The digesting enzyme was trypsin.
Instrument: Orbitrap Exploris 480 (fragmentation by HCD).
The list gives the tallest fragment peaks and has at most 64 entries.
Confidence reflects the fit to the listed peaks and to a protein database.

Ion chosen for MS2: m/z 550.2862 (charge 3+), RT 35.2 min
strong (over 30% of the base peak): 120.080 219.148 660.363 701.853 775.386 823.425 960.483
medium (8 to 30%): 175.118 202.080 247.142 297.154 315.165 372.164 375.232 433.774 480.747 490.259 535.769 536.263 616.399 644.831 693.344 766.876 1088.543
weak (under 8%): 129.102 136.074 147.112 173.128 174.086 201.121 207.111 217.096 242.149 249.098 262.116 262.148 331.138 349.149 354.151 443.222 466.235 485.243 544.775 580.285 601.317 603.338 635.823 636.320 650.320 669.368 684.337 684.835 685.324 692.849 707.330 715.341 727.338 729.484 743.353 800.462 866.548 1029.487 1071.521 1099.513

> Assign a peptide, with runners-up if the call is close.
{"VFNSIQHYGLDISR": "secure"}

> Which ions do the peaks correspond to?
120.08 imm(F), 136.07 imm(Y), 173.13 SI-CO internal, 174.09 NS-CO internal, 175.12 y1, 201.12 SI internal, 202.08 NS internal, 219.15 a2, 242.15 IQ internal, 247.14 b2, 262.12 FN internal, 262.15 y2, 297.15 NSI-H2O internal, 315.17 NSI internal, 331.14 FNS-H2O internal, 349.15 FNS internal, 375.23 y3, 443.22 NSIQ internal, 466.24 SIQH internal, 480.75 y8²⁺, 490.26 y4, 535.77 y9-H2O²⁺, 536.26 y9-NH3²⁺, 544.78 y9²⁺, 601.32 y10²⁺, 603.34 y5, 635.82 y11-H2O²⁺, 636.32 y11-NH3²⁺, 644.83 y11²⁺, 660.36 y6, 692.85 y12-H2O²⁺, 693.34 y12-NH3²⁺, 701.85 y12²⁺, 766.88 y13-NH3²⁺, 775.39 y13²⁺, 823.43 y7, 960.48 y8, 1071.52 y9-NH3, 1088.54 y9

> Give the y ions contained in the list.
y1, y2, y3, y4, y5, y6, y7, y8, y9, y10, y11, y12 and y13.

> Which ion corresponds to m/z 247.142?
The peak at m/z 247.142 belongs to b2, i.e. the first 2 residues (VF), charge 1+.

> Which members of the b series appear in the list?
b2.